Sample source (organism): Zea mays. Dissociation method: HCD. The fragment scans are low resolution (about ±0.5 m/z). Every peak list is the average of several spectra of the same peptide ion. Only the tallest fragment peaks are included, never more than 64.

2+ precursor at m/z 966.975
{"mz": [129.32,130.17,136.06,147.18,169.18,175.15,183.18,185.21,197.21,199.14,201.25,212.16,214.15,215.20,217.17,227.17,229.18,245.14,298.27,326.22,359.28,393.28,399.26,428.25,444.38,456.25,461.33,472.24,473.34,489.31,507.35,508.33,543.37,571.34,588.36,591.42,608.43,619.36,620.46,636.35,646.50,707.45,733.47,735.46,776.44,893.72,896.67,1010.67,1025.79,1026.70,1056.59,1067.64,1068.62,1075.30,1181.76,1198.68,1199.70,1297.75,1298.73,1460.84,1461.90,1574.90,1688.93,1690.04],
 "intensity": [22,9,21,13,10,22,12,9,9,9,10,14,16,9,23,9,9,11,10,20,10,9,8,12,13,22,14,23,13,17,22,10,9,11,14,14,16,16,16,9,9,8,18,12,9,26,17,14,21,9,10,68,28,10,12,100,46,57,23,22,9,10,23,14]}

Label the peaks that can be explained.
175.15 = y1, 393.28 = y3, 507.35 = y4, 620.46 = y5, 733.47 = y6, 896.67 = y7, 1010.67 = y8, 1067.64 = y9, 1198.68 = y10, 1297.75 = y11, 1460.84 = y12, 1574.90 = y13, 1688.93 = y15, 893.72 = y16^2, 245.14 = b2, 359.28 = b4, 636.35 = b6, 735.46 = b7, 489.31 = y4-18, 227.17 = b2-18, 456.25 = b5-17, 619.36 = b6-17, 217.17 = a2, 608.43 = a6, 707.45 = a7, 136.06 = imm Y, 508.33 = y4 13C, 1068.62 = y9 13C, 1199.70 = y10 13C, 1298.73 = y11 13C, 1461.90 = y12 13C, 1690.04 = y15 13C

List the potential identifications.
FPGGNYVMGNYLINAFR - 0.99

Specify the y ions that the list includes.
y1, y3, y4, y5, y6, y7, y8, y9, y10, y11, y12, y13, y15 and y16.

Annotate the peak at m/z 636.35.
The peak at m/z 636.35 comes from b6, that is, the first 6 residues (FPGGNY), charge 1+.

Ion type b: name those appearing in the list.
b2, b4, b6 and b7.